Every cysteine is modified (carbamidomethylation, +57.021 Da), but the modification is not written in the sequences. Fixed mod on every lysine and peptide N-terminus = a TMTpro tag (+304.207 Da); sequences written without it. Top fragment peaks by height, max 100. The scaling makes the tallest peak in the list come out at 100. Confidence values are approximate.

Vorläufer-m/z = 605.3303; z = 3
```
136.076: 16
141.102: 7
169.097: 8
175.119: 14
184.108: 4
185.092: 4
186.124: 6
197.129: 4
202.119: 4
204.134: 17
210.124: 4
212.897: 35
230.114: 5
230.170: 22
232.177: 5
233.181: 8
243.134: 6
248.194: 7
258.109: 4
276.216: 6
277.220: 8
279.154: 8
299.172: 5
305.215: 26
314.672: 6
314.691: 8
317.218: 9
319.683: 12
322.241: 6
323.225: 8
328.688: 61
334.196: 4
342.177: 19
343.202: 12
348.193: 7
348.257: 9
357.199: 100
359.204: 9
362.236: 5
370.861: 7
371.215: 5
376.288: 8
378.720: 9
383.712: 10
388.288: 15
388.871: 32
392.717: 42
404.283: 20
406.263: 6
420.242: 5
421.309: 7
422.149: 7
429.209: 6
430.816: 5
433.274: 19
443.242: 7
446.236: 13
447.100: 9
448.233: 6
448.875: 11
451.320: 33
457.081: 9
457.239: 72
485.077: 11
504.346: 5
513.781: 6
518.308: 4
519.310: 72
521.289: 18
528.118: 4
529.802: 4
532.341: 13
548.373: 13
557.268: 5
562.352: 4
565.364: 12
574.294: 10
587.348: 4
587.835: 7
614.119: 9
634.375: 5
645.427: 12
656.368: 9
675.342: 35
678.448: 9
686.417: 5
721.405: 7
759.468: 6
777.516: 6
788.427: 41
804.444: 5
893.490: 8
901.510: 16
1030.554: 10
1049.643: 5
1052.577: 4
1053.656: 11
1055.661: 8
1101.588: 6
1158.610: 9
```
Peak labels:
* 175.12 = y1+
* 359.20 = y3+
* 446.24 = y4+
* 574.29 = y5+
* 675.34 = y6+
* 788.43 = y7+
* 901.51 = y8+
* 1030.55 = y9+
* 1101.59 = y10+
* 1158.61 = y11+
* 404.28 = b1+
* 519.31 = b2+
* 656.37 = b3+
* 328.69 = b3++
* 357.20 = b4++
* 392.72 = b5++
* 457.24 = b6++
* 513.78 = b7++
* 342.18 = y3-NH3+
* 429.21 = y4-NH3+
* 557.27 = y5-NH3+
* 319.68 = b3-H2O++
* 348.19 = b4-H2O++
* 383.71 = b5-H2O++
* 448.23 = b6-H2O++
* 376.29 = a1+
* 185.09 = int(SP)
* 202.12 = int(TQ-CO)
* 230.11 = int(TQ)
* 243.13 = int(EI)
* 258.11 = int(GAE)
* 305.22 = whole tag
Match: VDHGAEIITQSPSR, very strong, 99%
Formula: C71[13C]7H129N21[15N]2O26; Calculated monoisotopic mass: 1812.9655 Da; Backbone bonds with an ion: 12 of 13; Species: Rattus norvegicus; Neutral mass: 1812.969 Da; Order not shown by the fragments: P12-S13

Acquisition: Source species: Rattus norvegicus. Sample details: material: whole brain. Digest: trypsin. Instrument: Orbitrap Fusion; fragmentation: HCD.